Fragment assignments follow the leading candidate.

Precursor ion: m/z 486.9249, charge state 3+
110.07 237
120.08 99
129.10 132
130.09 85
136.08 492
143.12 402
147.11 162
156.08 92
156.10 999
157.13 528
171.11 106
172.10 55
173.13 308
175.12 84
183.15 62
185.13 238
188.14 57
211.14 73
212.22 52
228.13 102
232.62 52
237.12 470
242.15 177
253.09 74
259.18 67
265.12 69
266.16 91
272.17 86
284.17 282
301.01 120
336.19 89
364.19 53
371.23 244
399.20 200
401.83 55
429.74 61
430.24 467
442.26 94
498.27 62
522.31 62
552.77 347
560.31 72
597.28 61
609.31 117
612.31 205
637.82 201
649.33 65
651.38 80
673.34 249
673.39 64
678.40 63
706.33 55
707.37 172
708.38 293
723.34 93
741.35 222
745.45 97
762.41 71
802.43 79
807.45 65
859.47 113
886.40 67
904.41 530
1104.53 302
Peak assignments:
- 147.11: y1 +K
- 284.17: y2 +H
- 399.20: y3 +D
- 498.27: y4 +V
- 612.31: y5 +N
- 741.35: y6 +E
- 904.41: y7 +Y
- 1104.53: y8 +K[Lactyl]
- 552.77: y8 2+
- 609.31: y9 2+ +I
- 637.82: y10 2+ +G
- 673.34: y11 2+ +A
- 185.13: b2 +LA
- 242.15: b3 +G
- 129.10: y1-H2O
- 130.09: y1-NH3
- 266.16: y2-H2O
- 723.34: y6-H2O
- 886.40: y7-H2O
- 157.13: a2
- 143.12: internal-GI-CO
- 171.11: internal-GI
- 253.09: internal-DH
- 336.19: internal-K[Lactyl]Y-CO
- 364.19: internal-K[Lactyl]Y
- 371.23: internal-GIK[Lactyl]
- 442.26: internal-AGIK[Lactyl]
- 110.07: imm H
- 136.08: imm Y
Best hit: LAGIK[Lactyl]YENVDHK (prob. 90%)
Modifications: lactylation on K5 | Molecular formula: C65H103N17O21 | Matched intensity: 56% | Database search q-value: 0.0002 | Observed mass: 1457.753 Da

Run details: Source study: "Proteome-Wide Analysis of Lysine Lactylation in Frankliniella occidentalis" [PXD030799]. Sample: Frankliniella sp. BIOUG14947-G11. Proteins were digested with trypsin. The spectra come from Q Exactive HF, and fragmentation was by HCD.